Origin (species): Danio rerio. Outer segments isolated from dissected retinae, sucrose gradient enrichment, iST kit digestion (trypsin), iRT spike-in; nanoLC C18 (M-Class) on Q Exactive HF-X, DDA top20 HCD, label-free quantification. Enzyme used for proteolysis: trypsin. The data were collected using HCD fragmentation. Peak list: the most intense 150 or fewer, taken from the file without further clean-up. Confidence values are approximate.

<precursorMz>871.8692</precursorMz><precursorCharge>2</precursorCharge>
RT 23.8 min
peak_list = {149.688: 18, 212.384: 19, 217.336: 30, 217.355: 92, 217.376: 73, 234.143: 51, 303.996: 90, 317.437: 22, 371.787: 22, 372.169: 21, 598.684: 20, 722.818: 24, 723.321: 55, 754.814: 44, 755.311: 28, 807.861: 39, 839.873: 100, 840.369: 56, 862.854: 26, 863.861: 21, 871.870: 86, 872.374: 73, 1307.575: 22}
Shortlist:
- FSHGQGM[+15.9949]M[+15.9949]QMNDLSK, very weak
- FSHGQGM[+15.9949]MQM[+15.9949]NDLSK, very weak
- FSHGQGMM[+15.9949]QM[+15.9949]NDLSK, very weak
The doubt is over which residue is modified.
Annotated peaks (best match): y2+ at 234.143 | b3+ at 372.169 | y13-CH4SO++ at 722.818 | y13++ at 754.814 | y13++ isotope at 755.311 | parent-CH4SO++ at 839.873 | parent-CH4SO++ isotope at 840.369 | parent-H2O++ at 862.854 | parent++ at 871.870 | parent++ isotope at 872.374 | y12-CH4SO+ at 1307.575